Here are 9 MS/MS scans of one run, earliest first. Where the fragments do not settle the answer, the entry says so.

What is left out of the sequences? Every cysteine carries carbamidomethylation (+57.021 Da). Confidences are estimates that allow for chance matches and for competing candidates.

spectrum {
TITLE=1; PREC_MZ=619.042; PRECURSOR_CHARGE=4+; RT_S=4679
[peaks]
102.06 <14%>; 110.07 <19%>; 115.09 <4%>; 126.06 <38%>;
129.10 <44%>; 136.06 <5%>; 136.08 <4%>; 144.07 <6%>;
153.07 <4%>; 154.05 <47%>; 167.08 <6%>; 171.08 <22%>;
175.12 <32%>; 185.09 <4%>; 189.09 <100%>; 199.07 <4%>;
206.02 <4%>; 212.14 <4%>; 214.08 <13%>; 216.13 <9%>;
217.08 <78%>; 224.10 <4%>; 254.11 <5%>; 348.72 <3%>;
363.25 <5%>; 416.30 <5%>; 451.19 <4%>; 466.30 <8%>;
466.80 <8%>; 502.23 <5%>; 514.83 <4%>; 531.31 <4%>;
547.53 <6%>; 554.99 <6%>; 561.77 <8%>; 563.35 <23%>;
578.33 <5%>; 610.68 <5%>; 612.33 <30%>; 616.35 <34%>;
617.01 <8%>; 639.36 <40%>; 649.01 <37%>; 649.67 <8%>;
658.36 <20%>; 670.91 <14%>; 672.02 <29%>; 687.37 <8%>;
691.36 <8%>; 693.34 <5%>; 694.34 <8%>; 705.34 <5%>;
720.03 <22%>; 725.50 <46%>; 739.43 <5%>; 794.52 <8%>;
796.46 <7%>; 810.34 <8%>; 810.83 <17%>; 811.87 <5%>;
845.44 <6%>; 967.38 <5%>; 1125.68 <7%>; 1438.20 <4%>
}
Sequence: SESGS(ph)PSAGGHSKPPHS(ph)PLVLKR with an M+1 precursor, more likely than not, 75%; else SESGSPS(ph)AGGHSKPPHS(ph)PLVLKR with an M+1 precursor, less likely, 10%; else SES(ph)GSPSAGGHSKPPHS(ph)PLVLKR with an M+1 precursor, less likely, 10%
The fragments leave the site open.
Fragment ions under the best match:
102.06,immonium E
110.07,immonium H
167.08,internal-PS-18
175.12,y_1
185.09,internal-PS
189.09,a_2
199.07,b_2-18
216.13,internal-SK
217.08,b_2
363.25,y_6^2
416.30,y_3
466.30,y_8-98^2
466.80,y_8-98^2 M+1
514.83,y_9-98^2
563.35,y_10-98^2
612.33,y_10^2
649.01,y_18^3
670.91,y_12-98^2
725.50,y_6
739.43,y_13-98^2
794.52,y_7-98
796.46,y_15-98^2
845.44,y_15^2
1125.68,y_10-98

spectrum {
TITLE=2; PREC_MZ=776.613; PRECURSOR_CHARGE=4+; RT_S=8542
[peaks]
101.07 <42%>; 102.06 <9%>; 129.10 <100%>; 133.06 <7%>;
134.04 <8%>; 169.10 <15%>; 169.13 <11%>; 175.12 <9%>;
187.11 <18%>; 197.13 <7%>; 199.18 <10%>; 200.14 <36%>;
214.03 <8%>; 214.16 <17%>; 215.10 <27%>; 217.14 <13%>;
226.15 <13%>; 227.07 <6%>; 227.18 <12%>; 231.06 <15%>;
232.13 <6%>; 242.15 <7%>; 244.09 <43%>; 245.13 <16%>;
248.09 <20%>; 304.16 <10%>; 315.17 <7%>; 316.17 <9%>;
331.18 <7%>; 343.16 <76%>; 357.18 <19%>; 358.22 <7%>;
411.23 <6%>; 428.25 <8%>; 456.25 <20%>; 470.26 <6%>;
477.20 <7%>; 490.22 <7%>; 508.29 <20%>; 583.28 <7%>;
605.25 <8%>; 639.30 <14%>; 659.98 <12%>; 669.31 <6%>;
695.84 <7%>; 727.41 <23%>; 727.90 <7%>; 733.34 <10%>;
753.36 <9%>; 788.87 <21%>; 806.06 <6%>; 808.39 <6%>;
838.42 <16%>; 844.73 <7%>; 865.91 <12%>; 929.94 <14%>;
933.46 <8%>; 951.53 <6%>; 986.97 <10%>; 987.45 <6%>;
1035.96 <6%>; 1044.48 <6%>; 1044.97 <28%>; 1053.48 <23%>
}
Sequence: VDQIIMAKPAGGPKPPS(ph)GKKDWDDDQND with an M+1 precursor, about even, 60%
Fragment ions:
101.07,immonium Q
134.04,y_1
187.11,a_2
215.10,b_2
231.06,y_2-17
248.09,y_2
315.17,a_3
316.17,internal-IMA
331.18,internal-MAK
343.16,b_3
357.18,internal-DQI
358.22,internal-IIM
428.25,a_4
456.25,b_4
470.26,internal-DQII
508.29,internal-PAGGPK
1053.48,y_20-98^2

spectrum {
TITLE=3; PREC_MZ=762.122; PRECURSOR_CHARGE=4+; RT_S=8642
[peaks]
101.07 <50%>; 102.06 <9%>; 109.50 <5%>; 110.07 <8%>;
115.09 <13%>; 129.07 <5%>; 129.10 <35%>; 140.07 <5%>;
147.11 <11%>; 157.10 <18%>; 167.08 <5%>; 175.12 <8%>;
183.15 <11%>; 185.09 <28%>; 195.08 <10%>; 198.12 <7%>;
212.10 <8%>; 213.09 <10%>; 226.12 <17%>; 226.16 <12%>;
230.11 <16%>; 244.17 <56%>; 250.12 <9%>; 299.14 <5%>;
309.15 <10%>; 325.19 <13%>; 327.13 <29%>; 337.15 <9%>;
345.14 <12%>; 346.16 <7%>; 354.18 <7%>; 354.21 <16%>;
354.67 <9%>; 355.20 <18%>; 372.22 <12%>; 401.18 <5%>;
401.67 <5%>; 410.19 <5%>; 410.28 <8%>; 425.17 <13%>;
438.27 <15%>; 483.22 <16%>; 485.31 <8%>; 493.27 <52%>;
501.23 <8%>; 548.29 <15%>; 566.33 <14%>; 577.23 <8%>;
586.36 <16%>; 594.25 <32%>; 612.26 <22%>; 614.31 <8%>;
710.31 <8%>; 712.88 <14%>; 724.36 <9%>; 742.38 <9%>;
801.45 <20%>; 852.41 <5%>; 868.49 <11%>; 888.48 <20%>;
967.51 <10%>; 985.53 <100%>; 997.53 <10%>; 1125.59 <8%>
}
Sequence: QTDPST(ph)PQQESSKPLGGIQPSSQTIQPK with an M+1 precursor, about even, 60%; else QTDPS(ph)TPQQESSKPLGGIQPSSQTIQPK with an M+1 precursor, less likely, 15%; else QTDPSTPQQES(ph)SKPLGGIQPSSQTIQPK with an M+1 precursor, less likely, 5%; else QTDPSTPQQESS(ph)KPLGGIQPSSQTIQPK with an M+1 precursor, less likely, 5%
The fragments leave the site open.
Fragment ions under the best match:
101.07,a_1
102.06,immonium E
129.10,y_1-18
147.11,y_1
157.10,internal-PS-28
167.08,internal-PS-18
185.09,internal-PS
198.12,internal-PQ-28
212.10,b_2-18
213.09,b_2-17
226.12,internal-PQ
226.16,y_2-18
230.11,b_2
244.17,y_2
325.19,internal-PLGG
327.13,b_3-18
345.14,b_3
354.18,internal-PQQ
354.21,y_3-18
355.20,y_3-17
372.22,y_3
425.17,b_4-17
438.27,internal-PLGGI
483.22,internal-PQQE
485.31,y_4
493.27,y_9^2
501.23,internal-PSSQT
548.29,y_10-18^2
566.33,internal-PLGGIQ
586.36,y_5
612.26,b_6-98
614.31,internal-PSSQTI
801.45,y_7
888.48,y_8
967.51,y_9-18
985.53,y_9

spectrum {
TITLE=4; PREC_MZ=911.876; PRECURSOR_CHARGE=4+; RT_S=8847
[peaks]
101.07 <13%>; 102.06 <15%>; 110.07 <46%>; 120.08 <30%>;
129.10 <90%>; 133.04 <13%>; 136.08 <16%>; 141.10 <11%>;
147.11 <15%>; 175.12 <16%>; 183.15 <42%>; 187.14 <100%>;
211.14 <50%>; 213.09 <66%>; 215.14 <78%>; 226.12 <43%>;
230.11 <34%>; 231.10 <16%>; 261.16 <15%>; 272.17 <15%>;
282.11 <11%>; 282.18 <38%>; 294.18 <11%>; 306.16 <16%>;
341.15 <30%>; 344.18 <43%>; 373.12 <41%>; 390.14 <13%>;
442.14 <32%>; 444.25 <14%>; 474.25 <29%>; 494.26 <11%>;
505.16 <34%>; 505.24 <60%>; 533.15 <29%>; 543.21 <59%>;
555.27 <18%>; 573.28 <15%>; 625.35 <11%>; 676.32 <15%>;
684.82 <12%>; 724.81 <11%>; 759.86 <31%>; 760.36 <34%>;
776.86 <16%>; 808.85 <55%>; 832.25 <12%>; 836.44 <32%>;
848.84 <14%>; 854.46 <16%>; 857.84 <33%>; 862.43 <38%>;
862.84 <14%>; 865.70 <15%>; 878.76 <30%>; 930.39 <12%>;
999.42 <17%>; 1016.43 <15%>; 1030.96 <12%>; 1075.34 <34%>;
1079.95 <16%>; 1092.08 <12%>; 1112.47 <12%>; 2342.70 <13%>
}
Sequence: TLETQPLAPDCCPSDQDPAPAHPS(ph)PHAS(ph)PM(ox)NK with an M+2 precursor, highly likely, 90%
Fragment ions:
101.07,immonium Q
102.06,immonium E
110.07,immonium H
129.10,y_1-18
133.04,immonium C(cam)
147.11,y_1
187.14,a_2
215.14,b_2
261.16,y_2
282.18,internal-PLA
306.16,internal-PAH
341.15,internal-QDP
344.18,b_3
373.12,internal-PDC
474.25,internal-PAPAH
494.26,internal-PLAPD
505.16,internal-CCPS
505.24,y_4
533.15,internal-PDCC
543.21,internal-PSDQD
555.27,b_5-18
573.28,b_5
724.81,y_13-98^2
808.85,y_15-98^2
848.84,y_15-18^2
854.46,b_8
857.84,y_15^2
930.39,y_17-98^2
1079.95,y_20-98^2

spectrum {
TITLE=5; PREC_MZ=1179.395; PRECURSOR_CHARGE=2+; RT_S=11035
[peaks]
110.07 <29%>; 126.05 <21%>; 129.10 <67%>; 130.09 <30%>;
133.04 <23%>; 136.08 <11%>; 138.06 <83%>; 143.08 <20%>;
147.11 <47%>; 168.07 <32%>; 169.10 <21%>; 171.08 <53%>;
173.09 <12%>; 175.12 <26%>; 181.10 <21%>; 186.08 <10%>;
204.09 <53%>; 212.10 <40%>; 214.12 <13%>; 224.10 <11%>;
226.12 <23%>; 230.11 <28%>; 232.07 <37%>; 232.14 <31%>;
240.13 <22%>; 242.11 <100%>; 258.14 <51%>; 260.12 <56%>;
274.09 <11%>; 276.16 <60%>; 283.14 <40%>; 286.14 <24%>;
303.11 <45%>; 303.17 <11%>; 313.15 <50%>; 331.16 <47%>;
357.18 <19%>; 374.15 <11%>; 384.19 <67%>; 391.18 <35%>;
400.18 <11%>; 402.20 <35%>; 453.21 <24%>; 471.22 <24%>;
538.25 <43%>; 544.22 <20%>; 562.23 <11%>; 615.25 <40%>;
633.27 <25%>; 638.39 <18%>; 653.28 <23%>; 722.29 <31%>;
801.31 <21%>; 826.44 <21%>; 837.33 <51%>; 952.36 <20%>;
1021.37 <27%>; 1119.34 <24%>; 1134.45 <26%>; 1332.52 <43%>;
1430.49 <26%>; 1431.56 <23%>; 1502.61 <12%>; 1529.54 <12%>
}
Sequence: TSAAACAVT(ph)DLS(ph)DDS(ph)DFDEK, almost certain, 98%
Fragment ions:
129.10,y_1-18
130.09,y_1-17
133.04,immonium C(cam)
143.08,internal-AA
147.11,y_1
171.08,b_2-18
212.10,internal-SAA-18
214.12,internal-AAA
230.11,internal-SAA
232.07,internal-AC
242.11,b_3-18
258.14,y_2-18
260.12,b_3
276.16,y_2
303.11,internal-AAC
303.17,a_4
313.15,b_4-18
331.16,b_4
374.15,internal-AAAC
384.19,b_5-18
391.18,y_3
402.20,b_5
538.25,y_4
544.22,b_6-18
562.23,b_6
615.25,b_7-18
633.27,b_7
653.28,y_5
722.29,y_6-98
837.33,y_7-98
952.36,y_8-98
1119.34,y_9-98

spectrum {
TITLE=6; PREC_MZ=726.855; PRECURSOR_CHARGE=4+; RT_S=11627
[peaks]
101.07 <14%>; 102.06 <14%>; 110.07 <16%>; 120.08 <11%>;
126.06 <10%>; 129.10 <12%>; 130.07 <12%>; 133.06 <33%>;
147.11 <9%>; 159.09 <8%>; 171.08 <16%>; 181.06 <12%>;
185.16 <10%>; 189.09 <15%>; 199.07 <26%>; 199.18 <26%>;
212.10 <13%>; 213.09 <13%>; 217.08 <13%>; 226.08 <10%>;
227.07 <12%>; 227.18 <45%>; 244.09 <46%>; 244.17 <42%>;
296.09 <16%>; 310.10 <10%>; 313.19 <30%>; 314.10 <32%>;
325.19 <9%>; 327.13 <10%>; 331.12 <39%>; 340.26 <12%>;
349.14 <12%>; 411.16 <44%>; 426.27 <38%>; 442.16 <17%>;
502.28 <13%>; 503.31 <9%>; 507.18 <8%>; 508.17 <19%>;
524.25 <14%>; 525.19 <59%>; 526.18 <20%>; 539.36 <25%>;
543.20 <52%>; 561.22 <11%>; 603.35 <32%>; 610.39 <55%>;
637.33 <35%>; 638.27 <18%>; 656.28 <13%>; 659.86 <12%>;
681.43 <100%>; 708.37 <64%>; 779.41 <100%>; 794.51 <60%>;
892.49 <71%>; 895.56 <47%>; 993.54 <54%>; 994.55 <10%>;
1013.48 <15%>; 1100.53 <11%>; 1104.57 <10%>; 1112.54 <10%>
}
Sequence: unknown

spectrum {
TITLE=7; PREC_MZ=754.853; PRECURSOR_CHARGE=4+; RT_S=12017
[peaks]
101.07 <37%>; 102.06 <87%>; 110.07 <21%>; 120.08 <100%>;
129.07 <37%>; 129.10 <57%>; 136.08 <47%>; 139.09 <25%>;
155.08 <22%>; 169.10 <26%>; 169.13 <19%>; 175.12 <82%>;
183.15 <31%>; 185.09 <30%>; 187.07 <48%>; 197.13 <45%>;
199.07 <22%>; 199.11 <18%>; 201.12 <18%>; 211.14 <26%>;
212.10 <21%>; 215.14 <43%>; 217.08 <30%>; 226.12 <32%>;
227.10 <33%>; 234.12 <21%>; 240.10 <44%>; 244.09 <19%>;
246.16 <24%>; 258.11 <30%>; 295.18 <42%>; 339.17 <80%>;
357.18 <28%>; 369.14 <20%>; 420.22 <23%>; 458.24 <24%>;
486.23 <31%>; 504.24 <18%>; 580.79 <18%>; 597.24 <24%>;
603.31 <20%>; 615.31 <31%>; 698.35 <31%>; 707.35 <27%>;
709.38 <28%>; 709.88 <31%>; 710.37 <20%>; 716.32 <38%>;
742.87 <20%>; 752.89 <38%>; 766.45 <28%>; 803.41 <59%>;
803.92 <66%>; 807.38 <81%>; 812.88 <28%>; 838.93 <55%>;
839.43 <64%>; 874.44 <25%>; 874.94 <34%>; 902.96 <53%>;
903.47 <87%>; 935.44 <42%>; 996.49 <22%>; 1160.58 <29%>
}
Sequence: ELNFVTDSVEQELPSS(ph)PKQPICFDR with an M+1 precursor, highly likely, 85%; else ELNFVTDSVEQELPS(ph)SPKQPICFDR with an M+1 precursor, less likely, 5%
The fragments leave the site open.
Fragment ions under the best match:
101.07,immonium Q
102.06,a_1
120.08,immonium F
175.12,y_1
215.14,a_2
339.17,b_3-18
357.18,b_3
486.23,b_4-18
504.24,b_4
580.79,y_9^2
597.24,y_4
603.31,b_5
615.31,y_10-98^2
707.35,y_12-98^2
807.38,y_6
812.88,y_13^2
935.44,y_7
1160.58,y_9

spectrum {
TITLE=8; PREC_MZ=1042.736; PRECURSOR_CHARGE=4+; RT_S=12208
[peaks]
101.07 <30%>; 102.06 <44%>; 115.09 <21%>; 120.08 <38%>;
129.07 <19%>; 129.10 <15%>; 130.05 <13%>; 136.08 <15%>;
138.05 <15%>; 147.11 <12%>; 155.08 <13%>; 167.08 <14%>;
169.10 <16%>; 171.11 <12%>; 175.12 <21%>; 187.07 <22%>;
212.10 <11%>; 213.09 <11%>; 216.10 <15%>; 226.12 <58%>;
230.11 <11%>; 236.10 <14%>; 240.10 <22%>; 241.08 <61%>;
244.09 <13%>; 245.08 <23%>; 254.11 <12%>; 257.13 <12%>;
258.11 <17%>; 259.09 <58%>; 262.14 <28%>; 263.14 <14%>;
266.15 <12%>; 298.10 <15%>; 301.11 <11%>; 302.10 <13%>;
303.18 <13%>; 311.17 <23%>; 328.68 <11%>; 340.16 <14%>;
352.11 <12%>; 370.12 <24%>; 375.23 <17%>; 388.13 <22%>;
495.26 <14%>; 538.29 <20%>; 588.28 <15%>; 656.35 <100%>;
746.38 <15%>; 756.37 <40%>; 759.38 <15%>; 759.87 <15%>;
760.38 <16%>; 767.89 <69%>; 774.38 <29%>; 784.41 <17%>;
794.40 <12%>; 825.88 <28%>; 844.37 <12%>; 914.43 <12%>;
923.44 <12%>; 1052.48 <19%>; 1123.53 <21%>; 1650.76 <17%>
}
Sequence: TPQNFSVPS(ph)PGPLNTPVNPSSVMSPAGSSQAEEQQYLDK with an M+2 precursor, about even, 45%; else TPQNFSVPSPGPLNT(ph)PVNPSSVMSPAGSSQAEEQQYLDK with an M+2 precursor, less likely, 20%; else TQPNFSVPS(ph)PGPLNTPVNPSSVMSPAGSSQAEEQQYLDK with an M+2 precursor, less likely, 20%
Fragment ions under the best match:
101.07,immonium Q
102.06,immonium E
120.08,immonium F
129.10,y_1-18
136.08,immonium Y
147.11,y_1
171.11,a_2
216.10,internal-AGS
226.12,internal-PAG
262.14,y_2
311.17,internal-PVN
340.16,internal-PQN
375.23,y_3
495.26,internal-PVNPS
538.29,y_4
588.28,b_5
746.38,a_7
756.37,b_7-18
774.38,b_7
794.40,y_6
825.88,y_15^2
923.44,y_7
1052.48,y_8
1123.53,y_9
1650.76,y_15

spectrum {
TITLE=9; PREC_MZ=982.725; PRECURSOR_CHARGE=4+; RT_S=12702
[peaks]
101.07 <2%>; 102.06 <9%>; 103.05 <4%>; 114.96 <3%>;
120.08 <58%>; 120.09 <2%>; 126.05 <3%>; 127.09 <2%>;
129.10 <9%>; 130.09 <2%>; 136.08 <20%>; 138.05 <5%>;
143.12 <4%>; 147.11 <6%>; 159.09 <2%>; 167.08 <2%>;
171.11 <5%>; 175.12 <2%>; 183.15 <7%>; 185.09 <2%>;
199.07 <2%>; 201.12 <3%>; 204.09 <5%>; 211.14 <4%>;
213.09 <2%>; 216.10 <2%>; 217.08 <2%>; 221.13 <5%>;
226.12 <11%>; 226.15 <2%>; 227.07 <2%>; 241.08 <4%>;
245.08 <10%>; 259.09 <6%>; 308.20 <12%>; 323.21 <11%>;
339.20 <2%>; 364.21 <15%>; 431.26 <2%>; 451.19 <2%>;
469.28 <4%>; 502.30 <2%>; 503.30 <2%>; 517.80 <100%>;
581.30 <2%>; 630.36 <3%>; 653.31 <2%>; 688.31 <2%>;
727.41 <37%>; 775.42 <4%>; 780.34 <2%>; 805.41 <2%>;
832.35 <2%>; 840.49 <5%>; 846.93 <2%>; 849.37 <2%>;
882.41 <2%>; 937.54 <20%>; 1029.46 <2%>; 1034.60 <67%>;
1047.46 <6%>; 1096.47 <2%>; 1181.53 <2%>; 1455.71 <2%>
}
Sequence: FTSSQTQS(ph)PTPPKPPS(ph)PSFELGLSSFPPLPGAAGNLK with an M+1 precursor, less likely, 15%; else FTS(ph)SQTQSPTPPKPPS(ph)PSFELGLSSFPPLPGAAGNLK with an M+1 precursor, less likely, 5%; else FTSS(ph)QTQSPTPPKPPS(ph)PSFELGLSSFPPLPGAAGNLK with an M+1 precursor, less likely, 5%; else FTSSQTQS(ph)PTPPKPPSPSFELGLS(ph)SFPPLPGAAGNLK with an M+1 precursor, less likely, 5%
The fragments leave the site open.
Fragment ions under the best match:
101.07,immonium Q
102.06,immonium E
120.08,immonium F
129.10,y_1-18
130.09,y_1-17
143.12,internal-LG-28
147.11,y_1
167.08,internal-PS-18
171.11,internal-LG
183.15,internal-PL-28
185.09,internal-PS
201.12,internal-LS
211.14,internal-PL
216.10,internal-SQ
221.13,a_2
226.12,internal-PGA
226.15,internal-PK
308.20,internal-PPL
323.21,internal-PPK
339.20,internal-LPGA
364.21,y_8^2
431.26,y_4
469.28,y_10^2
502.30,y_5
503.30,y_5 M+1
517.80,y_11^2
630.36,y_7
727.41,y_8
840.49,y_9
849.37,b_8-98
937.54,y_10
1034.60,y_11
1047.46,b_10-98

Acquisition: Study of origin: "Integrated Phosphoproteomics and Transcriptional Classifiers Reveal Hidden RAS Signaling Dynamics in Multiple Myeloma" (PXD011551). Taxonomy: Homo sapiens. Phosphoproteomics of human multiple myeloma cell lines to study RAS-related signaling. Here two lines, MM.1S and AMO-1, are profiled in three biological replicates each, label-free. The sample: health: multiple myeloma; strain: AMO-1; extract: phosphopeptide enrichment (Fe3+-IMAC). Proteolytic enzyme: trypsin. Acquisition details: instrument Q Exactive Plus, fragmentation HCD.